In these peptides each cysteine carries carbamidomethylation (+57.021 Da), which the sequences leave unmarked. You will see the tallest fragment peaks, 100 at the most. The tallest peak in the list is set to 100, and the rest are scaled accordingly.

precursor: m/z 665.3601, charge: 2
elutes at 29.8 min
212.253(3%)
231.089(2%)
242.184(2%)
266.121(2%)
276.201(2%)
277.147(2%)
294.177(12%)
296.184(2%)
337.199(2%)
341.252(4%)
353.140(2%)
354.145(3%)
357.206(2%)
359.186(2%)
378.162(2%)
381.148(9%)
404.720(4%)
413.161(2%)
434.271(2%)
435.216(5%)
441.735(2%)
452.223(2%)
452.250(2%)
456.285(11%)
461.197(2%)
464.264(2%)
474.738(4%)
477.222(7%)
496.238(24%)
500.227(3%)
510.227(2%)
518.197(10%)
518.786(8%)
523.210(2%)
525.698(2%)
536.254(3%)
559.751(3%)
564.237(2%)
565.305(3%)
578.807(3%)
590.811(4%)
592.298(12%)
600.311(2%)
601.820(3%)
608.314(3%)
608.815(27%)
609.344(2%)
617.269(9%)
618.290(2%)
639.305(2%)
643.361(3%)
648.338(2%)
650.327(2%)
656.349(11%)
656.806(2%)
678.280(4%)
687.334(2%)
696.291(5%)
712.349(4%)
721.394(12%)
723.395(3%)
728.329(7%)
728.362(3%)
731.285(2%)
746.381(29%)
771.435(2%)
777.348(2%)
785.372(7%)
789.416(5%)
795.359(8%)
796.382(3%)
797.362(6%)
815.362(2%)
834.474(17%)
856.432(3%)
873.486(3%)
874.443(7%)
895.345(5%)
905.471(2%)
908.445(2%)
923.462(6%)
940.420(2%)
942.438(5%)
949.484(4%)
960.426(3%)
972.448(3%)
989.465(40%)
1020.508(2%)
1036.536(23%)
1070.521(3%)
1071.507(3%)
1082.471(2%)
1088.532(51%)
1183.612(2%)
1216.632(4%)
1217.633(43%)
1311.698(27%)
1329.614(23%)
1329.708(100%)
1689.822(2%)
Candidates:
* LKVDQHLSDFK	99%
Mods: none
Formula: C60H96N16O18
Calculated mass: 1328.7089 Da
Protein match: Apolipoprotein A-I-like (LOC116042665, A0A8D0A1Z6)
Position in protein: 196-206
Precursor neutral mass: 1328.706 Da
Peak identities:
242.184,b2
266.121,int. QH
294.177,y2
341.252,b3
381.148,int. DQH
452.250,b8-18^2+
456.285,b4
496.238,y4
536.254,y9-17^2+
592.298,b10^2+
600.311,y10-17^2+
608.815,y10^2+
656.349,precursor-18^2+
721.394,b6
728.362,y6-18
746.381,y6
834.474,b7
856.432,y7-18
874.443,y7
972.448,y8-17
989.465,y8
1036.536,b9
1070.521,y9-18
1071.507,y9-17
1088.532,y9
1183.612,b10
1216.632,y10
1329.708,precursor

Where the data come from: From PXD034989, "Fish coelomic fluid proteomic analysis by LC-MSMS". Proteins were subjected to digestion with trypsin. Analysis was carried out on timsTOF Pro.